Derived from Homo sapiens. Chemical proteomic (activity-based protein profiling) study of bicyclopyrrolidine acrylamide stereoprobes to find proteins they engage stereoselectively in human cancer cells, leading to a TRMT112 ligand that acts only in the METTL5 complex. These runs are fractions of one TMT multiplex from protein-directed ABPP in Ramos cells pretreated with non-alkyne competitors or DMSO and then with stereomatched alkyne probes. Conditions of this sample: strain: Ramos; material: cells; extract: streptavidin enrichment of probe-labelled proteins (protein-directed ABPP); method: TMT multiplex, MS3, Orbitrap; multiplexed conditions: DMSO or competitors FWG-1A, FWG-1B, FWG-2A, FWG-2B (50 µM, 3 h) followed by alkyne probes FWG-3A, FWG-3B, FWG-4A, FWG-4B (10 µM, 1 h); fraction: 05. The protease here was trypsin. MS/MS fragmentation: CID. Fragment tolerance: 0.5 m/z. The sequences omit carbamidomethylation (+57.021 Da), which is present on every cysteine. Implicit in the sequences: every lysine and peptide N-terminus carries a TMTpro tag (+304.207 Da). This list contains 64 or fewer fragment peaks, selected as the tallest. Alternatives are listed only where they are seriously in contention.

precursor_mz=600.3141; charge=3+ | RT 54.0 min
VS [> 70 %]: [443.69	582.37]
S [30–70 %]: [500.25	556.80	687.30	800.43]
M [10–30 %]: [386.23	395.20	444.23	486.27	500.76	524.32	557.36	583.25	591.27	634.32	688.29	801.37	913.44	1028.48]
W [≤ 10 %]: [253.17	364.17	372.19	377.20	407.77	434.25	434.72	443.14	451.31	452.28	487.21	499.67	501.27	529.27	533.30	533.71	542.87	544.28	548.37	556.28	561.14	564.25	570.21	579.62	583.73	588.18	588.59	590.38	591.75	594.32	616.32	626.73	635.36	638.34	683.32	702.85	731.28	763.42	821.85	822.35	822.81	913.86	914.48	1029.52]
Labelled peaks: y_3 +GYR at 395.20; y_4 +E at 524.32; y_5 +Y at 687.30; y_6 +L at 800.43; y_7 +L at 913.44; y_8 +D at 1028.48; y_11 2+ +VTH at 683.32; b_1 +E at 434.25; b_2 +V at 533.30; b_3 +T at 634.32; b_4 2+ +H at 386.23; b_5 2+ +D at 443.69; b_6 2+ +L at 500.25; b_7 2+ +L at 556.80; b_8 2+ +Y at 638.34; b_9 2+ +E at 702.85; b_10 2+ +G at 731.28; y_3-H2O at 377.20; b_3-H2O at 616.32; precursor-H2O 3+ at 594.32; b_3 M+1 at 635.36; y_5 M+1 at 688.29; y_6 M+1 at 801.37; y_8 M+1 at 1029.52
Candidate: EVTHDLLYEGYR
Assignment confidence: very high, 99%
Formula: C75[13C]7H124N18[15N]2O25 | Matched intensity: 57% | Bonds covered: 10 of 11 | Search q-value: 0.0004 | From protein: Septin-1 (SEPTIN1, Q8WYJ6) | Location: 284-295 | Organism: Homo sapiens | Measured neutral mass: 1797.920 Da | Order taken from the database: Y11-R12